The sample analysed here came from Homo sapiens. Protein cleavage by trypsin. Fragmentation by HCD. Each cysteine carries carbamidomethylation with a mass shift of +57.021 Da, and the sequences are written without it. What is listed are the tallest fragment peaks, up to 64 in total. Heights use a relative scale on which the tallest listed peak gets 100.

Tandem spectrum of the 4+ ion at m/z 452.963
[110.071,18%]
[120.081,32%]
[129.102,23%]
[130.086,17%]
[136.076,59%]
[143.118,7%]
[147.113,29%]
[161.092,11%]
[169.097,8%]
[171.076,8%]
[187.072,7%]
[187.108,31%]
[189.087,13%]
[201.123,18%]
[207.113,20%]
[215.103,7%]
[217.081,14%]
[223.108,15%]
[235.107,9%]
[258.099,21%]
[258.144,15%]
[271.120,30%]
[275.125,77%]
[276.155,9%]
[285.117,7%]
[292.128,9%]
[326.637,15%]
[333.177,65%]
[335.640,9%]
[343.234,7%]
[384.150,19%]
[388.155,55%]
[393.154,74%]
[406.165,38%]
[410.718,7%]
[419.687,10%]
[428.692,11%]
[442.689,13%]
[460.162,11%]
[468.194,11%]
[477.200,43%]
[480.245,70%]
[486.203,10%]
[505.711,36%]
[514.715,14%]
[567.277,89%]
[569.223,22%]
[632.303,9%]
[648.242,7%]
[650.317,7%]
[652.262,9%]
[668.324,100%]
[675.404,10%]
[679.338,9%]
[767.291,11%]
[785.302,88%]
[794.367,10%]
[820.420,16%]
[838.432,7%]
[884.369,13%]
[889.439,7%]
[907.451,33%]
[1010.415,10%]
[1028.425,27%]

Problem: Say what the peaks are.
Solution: y1 = 147.11 | y2 = 276.16 | y3 = 333.18 | y4 = 480.25 | y5 = 567.28 | y6 = 668.32 | y8 = 838.43 | b2 = 275.13 | b3 = 406.17 | b4 = 569.22 | b4^2 = 285.12 | b5^2 = 335.64 | b6 = 785.30 | b6^2 = 393.15 | b7 = 884.37 | b7^2 = 442.69 | b8^2 = 486.20 | b9 = 1028.43 | b9^2 = 514.72 | y1-H2O = 129.10 | y1-NH3 = 130.09 | y2-H2O = 258.14 | y6-H2O = 650.32 | y8-H2O = 820.42 | y9-H2O = 907.45 | b3-H2O = 388.16 | b5-H2O = 652.26 | b5-H2O^2 = 326.64 | b6-H2O = 767.29 | b6-H2O^2 = 384.15 | b8-H2O^2 = 477.20 | b9-H2O = 1010.42 | b9-H2O^2 = 505.71 | int TS-CO = 161.09 | int VS-H2O = 169.10 | int TS-H2O = 171.08 | int GE = 187.07 | int VS = 187.11 | int TS = 189.09 | int SF-CO = 207.11 | int N[Deamidated]V = 215.10 | int TN[Deamidated] = 217.08 | int SF = 235.11 | int SFG = 292.13 | imm. H = 110.07 | imm. F = 120.08 | imm. Y = 136.08

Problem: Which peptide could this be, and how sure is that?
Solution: {"HHMYTN[Deamidated]VSGLTSFGEK": 0.99}

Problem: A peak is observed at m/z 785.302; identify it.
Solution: Identity of m/z 785.302: b6 - the first 6 residues (HHMYTN), charge 1+.

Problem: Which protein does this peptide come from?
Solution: Dipeptidase 3 (DPEP3, Q9H4B8), residues 238 to 253.